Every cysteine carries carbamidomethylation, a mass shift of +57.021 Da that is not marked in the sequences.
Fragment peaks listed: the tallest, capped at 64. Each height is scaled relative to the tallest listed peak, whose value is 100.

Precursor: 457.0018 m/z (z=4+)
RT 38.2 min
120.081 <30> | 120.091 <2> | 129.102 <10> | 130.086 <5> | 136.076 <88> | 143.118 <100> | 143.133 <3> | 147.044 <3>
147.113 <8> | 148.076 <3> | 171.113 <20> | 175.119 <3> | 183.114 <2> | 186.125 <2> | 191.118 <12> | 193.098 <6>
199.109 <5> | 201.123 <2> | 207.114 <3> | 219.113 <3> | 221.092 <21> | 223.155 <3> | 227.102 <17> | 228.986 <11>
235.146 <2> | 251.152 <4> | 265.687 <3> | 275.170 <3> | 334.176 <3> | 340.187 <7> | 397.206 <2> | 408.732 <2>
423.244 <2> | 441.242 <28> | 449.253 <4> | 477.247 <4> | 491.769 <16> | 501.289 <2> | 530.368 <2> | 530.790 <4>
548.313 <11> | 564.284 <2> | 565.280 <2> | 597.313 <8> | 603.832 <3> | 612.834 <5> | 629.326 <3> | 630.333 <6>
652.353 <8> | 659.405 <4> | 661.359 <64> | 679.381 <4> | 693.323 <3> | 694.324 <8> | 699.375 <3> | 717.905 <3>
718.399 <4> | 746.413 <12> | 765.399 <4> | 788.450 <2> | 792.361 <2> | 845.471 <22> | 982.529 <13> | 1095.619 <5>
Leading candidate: AVYGLPELHAEELKGAK
Confidence: 99%
Mods: none | Precursor mass error: -0.0 ppm | Backbone bonds with an ion: 10 of 16 | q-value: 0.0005 | Stretches of unproven order: A1-V2, A10-K14, G15-A16
Labelled peaks:
y1-H2O: 129.102
y1-NH3: 130.086
immonium Y: 136.076
a2: 143.118
y1: 147.113
b2: 171.113
internal KG: 186.125
internal YG-CO: 193.098
internal PE-CO: 199.109
y2-NH3: 201.123
internal YG: 221.092
internal LH-CO: 223.155
internal PE: 227.102
internal LH: 251.152
y3: 275.170
b3: 334.176
internal LPE: 340.187
internal GLPE: 397.206
y8^2: 423.244
y12^3: 441.242
internal PELH: 477.247
y9^2: 491.769
y10^2: 548.313
y11-H2O^2: 603.832
y11^2: 612.834
y12-H2O^2: 652.353
y12^2: 661.359
y13^2: 717.905
y14^2: 746.413
y8: 845.471
y9: 982.529
y10: 1095.619

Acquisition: Conditions of this sample: organism: Metallosphaera javensis and Candidatus Micrarchaeota ARM-1; material: whole cells; treatment: co-culture with symbiont ARM-1. Proteins were cut into peptides with trypsin. The fragmentation method was HCD, and the measurements were made on Orbitrap Exploris 480.